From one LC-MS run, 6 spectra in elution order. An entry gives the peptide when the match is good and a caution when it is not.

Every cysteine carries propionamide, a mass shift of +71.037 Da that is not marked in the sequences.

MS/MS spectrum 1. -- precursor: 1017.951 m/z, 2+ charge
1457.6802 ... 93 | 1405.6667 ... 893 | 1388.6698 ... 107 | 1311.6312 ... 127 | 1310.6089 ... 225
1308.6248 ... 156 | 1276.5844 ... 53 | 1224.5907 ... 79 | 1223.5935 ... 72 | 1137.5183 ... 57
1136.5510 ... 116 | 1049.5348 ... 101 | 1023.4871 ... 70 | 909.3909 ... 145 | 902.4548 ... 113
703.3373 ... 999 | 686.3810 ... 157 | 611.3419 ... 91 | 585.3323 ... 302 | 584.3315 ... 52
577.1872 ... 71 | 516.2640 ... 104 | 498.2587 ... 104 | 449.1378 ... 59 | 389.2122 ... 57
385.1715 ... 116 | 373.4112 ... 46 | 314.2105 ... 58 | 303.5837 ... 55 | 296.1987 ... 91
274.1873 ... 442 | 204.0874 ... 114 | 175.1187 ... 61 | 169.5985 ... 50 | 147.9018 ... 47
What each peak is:
| m/z | ion |
|---|---|
| 175.1187 | y1 |
| 274.1873 | y2 |
| 389.2122 | y3 |
| 585.3323 | y5 |
| 686.3810 | y6 |
| 902.4548 | y8 |
| 1049.5348 | y9 |
| 1136.5510 | y10 |
| 1223.5935 | y11 |
| 1310.6089 | y12 |
| 1457.6802 | y13 |
| 449.1378 | b4 |
| 577.1872 | b5 |
| 516.2640 | y9-H2O(2+) |
| 1224.5907 | y11 isotope |
First choice: ADM(ox)DQFSSSFSETPVDVR with an M+1 precursor
How sure: 0.90
Runners-up: none in contention
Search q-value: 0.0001
Observed mass: 2033.887 Da (M+1 peak)

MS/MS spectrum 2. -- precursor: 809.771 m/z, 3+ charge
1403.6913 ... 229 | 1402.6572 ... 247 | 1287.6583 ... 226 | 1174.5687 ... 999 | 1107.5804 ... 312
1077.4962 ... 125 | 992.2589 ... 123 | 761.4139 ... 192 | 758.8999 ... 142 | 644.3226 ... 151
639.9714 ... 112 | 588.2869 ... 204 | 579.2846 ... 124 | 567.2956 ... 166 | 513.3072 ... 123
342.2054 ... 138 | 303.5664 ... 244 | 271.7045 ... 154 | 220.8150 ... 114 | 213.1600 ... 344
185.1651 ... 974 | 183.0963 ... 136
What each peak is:
| m/z | ion |
|---|---|
| 761.4139 | y7 |
| 1077.4962 | y10 |
| 1174.5687 | y11 |
| 1287.6583 | y12 |
| 644.3226 | y12(2+) |
| 1402.6572 | y13 |
| 213.1600 | b2 |
| 579.2846 | y11-NH3(2+) |
| 185.1651 | a2 |
First choice: LVGQGATAVLLDLPNSDGETQAKK with an M+2 precursor
How sure: 0.90
Runners-up: none in contention
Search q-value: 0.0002
Observed mass: 2426.291 Da (M+2 peak)

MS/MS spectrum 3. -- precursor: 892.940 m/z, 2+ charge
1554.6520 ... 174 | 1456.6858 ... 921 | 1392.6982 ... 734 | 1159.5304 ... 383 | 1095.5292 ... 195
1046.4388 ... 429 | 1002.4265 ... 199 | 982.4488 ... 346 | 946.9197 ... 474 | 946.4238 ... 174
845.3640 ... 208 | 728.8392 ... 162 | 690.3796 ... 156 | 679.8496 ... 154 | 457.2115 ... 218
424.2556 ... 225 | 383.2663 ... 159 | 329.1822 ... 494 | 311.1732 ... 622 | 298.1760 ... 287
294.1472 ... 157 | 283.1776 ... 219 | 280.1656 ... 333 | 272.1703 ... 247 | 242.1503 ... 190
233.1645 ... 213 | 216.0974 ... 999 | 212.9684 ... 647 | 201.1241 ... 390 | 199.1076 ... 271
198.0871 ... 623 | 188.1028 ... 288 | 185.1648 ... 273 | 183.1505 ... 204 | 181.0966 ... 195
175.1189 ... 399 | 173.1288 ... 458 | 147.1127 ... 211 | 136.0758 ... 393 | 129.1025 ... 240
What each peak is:
| m/z | ion |
|---|---|
| 147.1127 | y1 |
| 294.1472 | y2 |
| 457.2115 | y3 |
| 845.3640 | y5 |
| 1046.4388 | y7 |
| 1159.5304 | y8 |
| 1456.6858 | y11 |
| 216.0974 | b2 |
| 329.1822 | b3 |
| 129.1025 | y1-H2O |
| 1095.5292 | y8-CH4SO |
| 1392.6982 | y11-CH4SO |
| 198.0871 | b2-H2O |
| 311.1732 | b3-H2O |
| 188.1028 | a2 |
| 173.1288 | int TV-CO |
| 181.0966 | int PT-H2O |
| 199.1076 | int PT |
| 201.1241 | int TV |
| 280.1656 | int PTV-H2O |
| 298.1760 | int PTV |
| 136.0758 | imm(Y) |
First choice: NTLPTVISNW(ox)WYM(ox)K
How sure: 0.35
Runners-up: NTLPTVISNWW(ox)YM(ox)K (0.35)
Observed mass: 1783.865 Da

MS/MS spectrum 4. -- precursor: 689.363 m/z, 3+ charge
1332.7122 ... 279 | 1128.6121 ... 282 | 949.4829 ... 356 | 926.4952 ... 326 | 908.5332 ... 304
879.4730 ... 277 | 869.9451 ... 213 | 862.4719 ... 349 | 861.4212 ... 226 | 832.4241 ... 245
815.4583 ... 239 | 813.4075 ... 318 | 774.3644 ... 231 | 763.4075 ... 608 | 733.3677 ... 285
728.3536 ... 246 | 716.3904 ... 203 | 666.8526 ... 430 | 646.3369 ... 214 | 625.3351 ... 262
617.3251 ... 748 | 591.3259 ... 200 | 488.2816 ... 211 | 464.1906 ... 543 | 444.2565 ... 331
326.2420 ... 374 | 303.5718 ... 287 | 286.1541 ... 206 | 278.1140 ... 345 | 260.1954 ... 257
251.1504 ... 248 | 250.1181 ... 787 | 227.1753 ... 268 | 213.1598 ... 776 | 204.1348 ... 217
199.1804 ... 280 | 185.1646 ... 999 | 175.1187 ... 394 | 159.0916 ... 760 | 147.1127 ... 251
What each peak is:
| m/z | ion |
|---|---|
| 147.1127 | y1 |
| 204.1348 | y2 |
| 488.2816 | y6 |
| 625.3351 | y7 |
| 908.5332 | y10 |
| 1128.6121 | y12 |
| 1332.7122 | y14 |
| 666.8526 | y14(2+) |
| 716.3904 | y15(2+) |
| 278.1140 | b2 |
| 464.1906 | b3 |
| 733.3677 | b6 |
| 250.1181 | a2 |
| 159.0916 | imm(W) |
First choice: NYWVAVGFGYGIIHAGGVGK with an M+1 precursor
How sure: 0.99
Runners-up: none in contention
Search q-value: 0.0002
Observed mass: 2065.067 Da (M+1 peak)

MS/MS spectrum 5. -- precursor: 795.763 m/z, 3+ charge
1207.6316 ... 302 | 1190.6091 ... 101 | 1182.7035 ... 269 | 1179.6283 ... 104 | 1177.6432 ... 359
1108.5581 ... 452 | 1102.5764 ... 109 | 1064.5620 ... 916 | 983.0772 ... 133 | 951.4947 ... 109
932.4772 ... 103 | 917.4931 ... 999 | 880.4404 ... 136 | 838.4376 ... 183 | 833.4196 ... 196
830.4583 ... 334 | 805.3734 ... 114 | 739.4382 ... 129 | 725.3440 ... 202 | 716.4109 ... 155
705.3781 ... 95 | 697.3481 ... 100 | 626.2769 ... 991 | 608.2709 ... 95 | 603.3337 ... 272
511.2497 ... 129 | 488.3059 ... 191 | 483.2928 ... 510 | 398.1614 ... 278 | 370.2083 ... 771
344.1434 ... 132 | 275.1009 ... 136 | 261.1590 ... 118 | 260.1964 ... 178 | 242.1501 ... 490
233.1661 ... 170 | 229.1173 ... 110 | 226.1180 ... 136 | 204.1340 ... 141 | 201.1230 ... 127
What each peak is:
| m/z | ion |
|---|---|
| 260.1964 | y2 |
| 488.3059 | y4 |
| 603.3337 | y5 |
| 716.4109 | y6 |
| 830.4583 | y7 |
| 917.4931 | y8 |
| 1064.5620 | y9 |
| 1177.6432 | y10 |
| 951.4947 | y17(2+) |
| 242.1501 | b2 |
| 370.2083 | b3 |
| 483.2928 | b4 |
| 880.4404 | b8 |
| 1108.5581 | b10 |
| 1207.6316 | b11 |
| 1190.6091 | b11-NH3 |
| 1179.6283 | a11 |
| 201.1230 | int DL-CO |
| 226.1180 | int PQ |
| 229.1173 | int DL |
| 233.1661 | int LF-CO |
| 261.1590 | int LF |
| 344.1434 | int DLD |
| 511.2497 | int PQGDL |
| 626.2769 | int PQGDLD |
First choice: LQQLPQGDLDVLFSNIDDIIK with an M+1 precursor
How sure: 0.99
Runners-up: none in contention
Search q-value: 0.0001
Observed mass: 2384.267 Da (M+1 peak)

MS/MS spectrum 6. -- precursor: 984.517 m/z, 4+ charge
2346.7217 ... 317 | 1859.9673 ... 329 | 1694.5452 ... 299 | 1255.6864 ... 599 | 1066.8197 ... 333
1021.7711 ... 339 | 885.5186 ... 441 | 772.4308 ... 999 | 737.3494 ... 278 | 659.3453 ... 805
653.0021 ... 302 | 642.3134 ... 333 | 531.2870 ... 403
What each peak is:
| m/z | ion |
|---|---|
| 531.2870 | y4 |
| 659.3453 | y5 |
| 772.4308 | y6 |
| 885.5186 | y7 |
| 1255.6864 | y10 |
| 642.3134 | y5-NH3 |
First choice: MEASLSELSGSVAQTVTQLQM(ox)TLASVQELLIQQQQK with an M+1 precursor
How sure: 0.35
Runners-up: M(ox)EASLSELSGSVAQTVTQLQMTLASVQELLIQQQQK with an M+1 precursor (0.25)
Observed mass: 3934.039 Da (M+1 peak)

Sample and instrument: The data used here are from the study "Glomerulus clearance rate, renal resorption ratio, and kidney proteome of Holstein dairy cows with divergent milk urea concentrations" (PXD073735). Source organism: Bos taurus. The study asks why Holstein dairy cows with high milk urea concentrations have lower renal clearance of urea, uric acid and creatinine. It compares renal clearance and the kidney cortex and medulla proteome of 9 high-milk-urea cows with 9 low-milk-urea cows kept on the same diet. Conditions of this sample: strain: German Holstein; material: kidney cortex and medulla; medium: total mixed ration, 15% crude protein. The protein sample was treated with trypsin for digestion. Mass spectrometer: Q Exactive HF.